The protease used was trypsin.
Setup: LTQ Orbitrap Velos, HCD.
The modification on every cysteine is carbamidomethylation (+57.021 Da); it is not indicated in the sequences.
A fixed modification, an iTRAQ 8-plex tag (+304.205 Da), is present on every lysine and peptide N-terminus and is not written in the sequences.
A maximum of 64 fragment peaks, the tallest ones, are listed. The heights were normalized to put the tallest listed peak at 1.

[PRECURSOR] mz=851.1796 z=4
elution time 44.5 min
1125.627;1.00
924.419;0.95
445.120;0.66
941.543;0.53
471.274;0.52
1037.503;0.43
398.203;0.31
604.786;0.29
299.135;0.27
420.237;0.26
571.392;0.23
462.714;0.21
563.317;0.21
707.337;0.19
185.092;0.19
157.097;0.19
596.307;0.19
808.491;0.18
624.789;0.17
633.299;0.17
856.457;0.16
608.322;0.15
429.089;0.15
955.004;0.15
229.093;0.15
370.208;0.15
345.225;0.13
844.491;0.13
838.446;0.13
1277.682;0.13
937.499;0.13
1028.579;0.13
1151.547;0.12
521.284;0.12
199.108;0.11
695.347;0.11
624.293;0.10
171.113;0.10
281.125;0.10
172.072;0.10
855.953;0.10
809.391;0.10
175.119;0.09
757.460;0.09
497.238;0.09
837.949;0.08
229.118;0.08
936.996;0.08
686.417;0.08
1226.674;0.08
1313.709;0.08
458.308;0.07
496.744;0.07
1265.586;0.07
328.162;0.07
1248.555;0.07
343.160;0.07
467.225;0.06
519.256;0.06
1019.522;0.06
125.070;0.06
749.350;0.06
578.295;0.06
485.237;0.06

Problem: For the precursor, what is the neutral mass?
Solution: 3400.689 Da, the result of (m/z minus 1.00728) times 4.

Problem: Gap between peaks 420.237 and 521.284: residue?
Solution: The gap equals 101.047 and corresponds to threonine (T), which has a residue mass of 101.048.

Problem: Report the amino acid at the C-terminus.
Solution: Arginine, written R.

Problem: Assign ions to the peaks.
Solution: 175.119 (y(1)), 345.225 (y(3)), 458.308 (y(4)), 571.392 (y(5)), 686.417 (y(6)), 757.460 (y(7)), 844.491 (y(8)), 941.543 (y(9)), 471.274 (y(9) 2+), 1028.579 (y(10)), 1125.627 (y(11)), 563.317 (y(11) 2+), 1226.674 (y(12)), 1313.709 (y(13)), 855.953 (y(17) 2+), 955.004 (y(19) 2+), 1019.522 (y(20) 2+), 420.237 (b(1)), 521.284 (b(2)), 608.322 (b(3)), 695.347 (b(4)), 809.391 (b(5)), 924.419 (b(6)), 1037.503 (b(7)), 1151.547 (b(8)), 1265.586 (b(10)), 1248.555 (b(10)-NH3), 157.097 (GV internal), 171.113 (LG internal), 172.072 (NG internal), 185.092 (PS internal), 199.108 (PT internal), 229.093 (NGG internal), 229.118 (DI internal), 281.125 (PSN-H2O internal), 299.135 (PSN internal), 328.162 (NGGV internal), 343.160 (NDI internal), 398.203 (PSNV internal), 485.237 (PSNVS internal), 497.238 (PTPSN internal), 596.307 (PTPSNV internal), 856.457 (y(17) 2+ 13C)

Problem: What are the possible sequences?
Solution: DTSSNDINGGVEPTPSNVSTPSPSADLLGLR (0.99)

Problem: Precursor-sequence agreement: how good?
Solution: The theoretical value, m/z 851.1798, yields a relative error of -0.2 ppm.

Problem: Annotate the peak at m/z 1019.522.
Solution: Identity of m/z 1019.522: y(20) 2+ - the last 20 residues (EPTPSNVSTPSPSADLLGLR), charge 2+.

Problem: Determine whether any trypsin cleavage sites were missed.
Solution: No missed sites.

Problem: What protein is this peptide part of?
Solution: AP-2 complex subunit alpha (Ap2a1, A0A8I6A4J2, Rattus norvegicus), residues 669 to 699.